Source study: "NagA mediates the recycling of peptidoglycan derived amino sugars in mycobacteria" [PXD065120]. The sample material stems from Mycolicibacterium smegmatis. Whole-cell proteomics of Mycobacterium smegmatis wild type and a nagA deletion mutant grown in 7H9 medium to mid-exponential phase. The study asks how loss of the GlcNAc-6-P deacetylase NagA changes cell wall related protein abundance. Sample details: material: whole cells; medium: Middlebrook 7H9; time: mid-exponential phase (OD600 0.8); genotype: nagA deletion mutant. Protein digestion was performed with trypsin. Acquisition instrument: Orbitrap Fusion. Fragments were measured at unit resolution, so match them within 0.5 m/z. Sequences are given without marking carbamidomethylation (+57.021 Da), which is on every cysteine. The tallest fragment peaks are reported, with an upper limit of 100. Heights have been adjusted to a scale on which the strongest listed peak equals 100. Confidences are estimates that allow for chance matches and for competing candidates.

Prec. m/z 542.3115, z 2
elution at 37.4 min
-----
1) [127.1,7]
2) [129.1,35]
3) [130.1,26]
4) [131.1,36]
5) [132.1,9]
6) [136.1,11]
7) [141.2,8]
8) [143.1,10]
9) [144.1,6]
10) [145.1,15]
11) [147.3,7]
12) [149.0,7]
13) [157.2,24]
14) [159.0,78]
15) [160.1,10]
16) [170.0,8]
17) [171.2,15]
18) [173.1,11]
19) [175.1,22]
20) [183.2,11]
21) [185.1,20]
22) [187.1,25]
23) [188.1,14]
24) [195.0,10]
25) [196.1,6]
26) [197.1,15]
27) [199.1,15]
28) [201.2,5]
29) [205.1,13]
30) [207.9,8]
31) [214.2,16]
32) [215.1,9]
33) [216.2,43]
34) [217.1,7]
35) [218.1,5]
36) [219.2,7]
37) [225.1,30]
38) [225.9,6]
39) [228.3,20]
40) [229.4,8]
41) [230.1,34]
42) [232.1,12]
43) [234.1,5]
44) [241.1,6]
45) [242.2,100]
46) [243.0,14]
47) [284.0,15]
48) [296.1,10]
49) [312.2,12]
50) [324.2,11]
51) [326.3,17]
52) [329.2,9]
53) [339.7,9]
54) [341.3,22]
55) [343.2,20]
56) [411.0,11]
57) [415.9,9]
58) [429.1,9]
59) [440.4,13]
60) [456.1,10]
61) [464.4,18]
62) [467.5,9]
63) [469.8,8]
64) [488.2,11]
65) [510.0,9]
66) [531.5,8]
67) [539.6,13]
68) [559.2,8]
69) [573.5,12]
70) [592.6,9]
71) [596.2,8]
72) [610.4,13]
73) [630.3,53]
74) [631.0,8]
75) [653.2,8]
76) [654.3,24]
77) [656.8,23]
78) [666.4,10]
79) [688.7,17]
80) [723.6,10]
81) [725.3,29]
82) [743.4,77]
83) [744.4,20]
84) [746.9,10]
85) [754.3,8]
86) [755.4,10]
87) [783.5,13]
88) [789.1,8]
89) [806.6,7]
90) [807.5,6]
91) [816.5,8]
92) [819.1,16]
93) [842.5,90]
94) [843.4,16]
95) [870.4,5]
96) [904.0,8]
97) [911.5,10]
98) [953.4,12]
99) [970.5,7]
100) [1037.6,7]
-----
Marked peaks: 157.2 (y1-H2O) | 175.1 (y1) | 214.2 (a2) | 225.1 (b2-NH3) | 242.2 (b2) | 324.2 (b3-NH3) | 341.3 (b3) | 343.2 (y3) | 559.2 (y5) | 630.3 (y6) | 743.4 (y7) | 744.4 (y7 isotope) | 842.5 (y8) | 843.4 (y8 isotope) | 970.5 (y9)
Candidate peptides:
1. LQVLASEAPR (very high, 99%)
Share of listed intensity explained: 32%; Bonds covered: 7 of 9; Taxon: Mycolicibacterium smegmatis; Observed mass: 1082.608 Da; Order not shown by the fragments: S6-E7, A8-P9